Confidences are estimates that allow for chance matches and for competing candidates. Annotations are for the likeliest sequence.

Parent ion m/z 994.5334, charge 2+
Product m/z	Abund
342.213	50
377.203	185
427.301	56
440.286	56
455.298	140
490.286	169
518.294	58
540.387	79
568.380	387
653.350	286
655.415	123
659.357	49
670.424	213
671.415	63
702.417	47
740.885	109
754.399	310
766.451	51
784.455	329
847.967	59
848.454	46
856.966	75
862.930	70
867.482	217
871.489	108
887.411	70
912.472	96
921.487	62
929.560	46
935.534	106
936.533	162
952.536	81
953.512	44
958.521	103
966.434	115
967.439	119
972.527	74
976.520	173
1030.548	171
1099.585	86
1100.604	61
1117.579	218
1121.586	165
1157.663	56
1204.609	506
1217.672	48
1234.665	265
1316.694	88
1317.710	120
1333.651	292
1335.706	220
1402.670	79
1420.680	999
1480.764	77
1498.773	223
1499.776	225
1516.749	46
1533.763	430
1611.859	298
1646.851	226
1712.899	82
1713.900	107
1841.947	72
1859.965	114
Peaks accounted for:
b_4 342.213
y_3 377.203
a_5 427.301
b_5 455.298
y_4 490.286
a_6 540.387
b_6 568.380
y_5 653.350
b_7 655.415
b_13-H2O²⁺ 659.357
b_14-H2O²⁺ 740.885
y_6 754.399
b_8-H2O 766.451
b_8 784.455
b_16-NH3²⁺ 848.454
b_16²⁺ 856.966
y_7 867.482
b_9 871.489
b_17-H2O²⁺ 912.472
b_17²⁺ 921.487
b_10 958.521
y_8 1030.548
y_9 1117.579
b_11 1121.586
y_10 1204.609
b_12 1234.665
b_13-H2O 1317.710
y_11 1333.651
b_13 1335.706
y_12-H2O 1402.670
y_12 1420.680
b_14-H2O 1480.764
b_14 1498.773
b_14 M+1 1499.776
y_13-NH3 1516.749
y_13 1533.763
b_15 1611.859
y_14 1646.851
b_16 1712.899
b_16 M+1 1713.900
b_17 1841.947
y_17 1859.965
Match: KGGVLLSESSYLTYLTEK
How sure: confident, 99%
Mods: none
Elemental formula: C90H146N20O30
Theoretical neutral mass: 1987.0514 Da
Intensity explained: 81%
Bond coverage: 15 of 17
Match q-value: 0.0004
Observed mass: 1987.052 Da

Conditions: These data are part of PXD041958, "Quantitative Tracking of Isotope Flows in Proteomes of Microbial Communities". The study develops a proteomic stable isotope probing method that identifies and quantifies 15N incorporation into thousands of proteins from microbial community samples. It was validated with acid mine drainage biofilm standards of known 15N enrichment and then used to follow 15N flow from established into regrowing biofilms over time. These runs are repeat injections of one dynamic SIP sample at the first time point. The sample was digested using trypsin. Data were collected with CID fragmentation on LTQ Orbitrap Velos.